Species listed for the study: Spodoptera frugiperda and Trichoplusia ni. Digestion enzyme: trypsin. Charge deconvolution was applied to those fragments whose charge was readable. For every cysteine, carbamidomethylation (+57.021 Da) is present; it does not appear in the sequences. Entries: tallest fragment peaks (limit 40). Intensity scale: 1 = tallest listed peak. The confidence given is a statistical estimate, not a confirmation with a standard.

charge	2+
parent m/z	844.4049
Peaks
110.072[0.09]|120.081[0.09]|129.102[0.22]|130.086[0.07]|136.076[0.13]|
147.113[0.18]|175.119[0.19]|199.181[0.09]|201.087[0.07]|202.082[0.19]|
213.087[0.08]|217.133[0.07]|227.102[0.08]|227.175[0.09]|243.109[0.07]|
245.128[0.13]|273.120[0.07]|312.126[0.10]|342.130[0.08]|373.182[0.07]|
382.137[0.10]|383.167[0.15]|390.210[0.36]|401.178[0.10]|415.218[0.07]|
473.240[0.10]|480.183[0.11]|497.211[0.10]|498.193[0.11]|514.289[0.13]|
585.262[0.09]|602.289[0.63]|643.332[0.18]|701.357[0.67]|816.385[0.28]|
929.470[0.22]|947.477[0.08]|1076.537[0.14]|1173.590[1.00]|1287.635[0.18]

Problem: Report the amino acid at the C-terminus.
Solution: It is arginine (R).

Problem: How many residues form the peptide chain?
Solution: It has 17 residues.

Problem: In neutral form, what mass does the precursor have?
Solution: It is 1686.795 Da, since (m/z − 1.00728) × 2 gives that value.

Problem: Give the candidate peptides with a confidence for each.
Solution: SGGAGANPFLDVPDQSR
Estimated probability: 99%
Other contenders: none

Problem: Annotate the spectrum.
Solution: {"175.119": "y1 +R", "390.210": "y3 +QS", "602.289": "y5 +PD", "701.357": "y6 +V", "816.385": "y7 +D", "929.470": "y8 +L", "1076.537": "y9 +F", "1173.590": "y10 +P", "1287.635": "y11 +N", "202.082": "b3 +SGG", "273.120": "b4 +A", "401.178": "b6 +GA", "245.128": "y2-17", "373.182": "y3-17", "585.262": "y5-17", "383.167": "b6-18", "497.211": "b7-18", "498.193": "b7-17", "213.087": "internal PD", "243.109": "internal GAN", "473.240": "internal PFLD", "120.081": "immonium F"}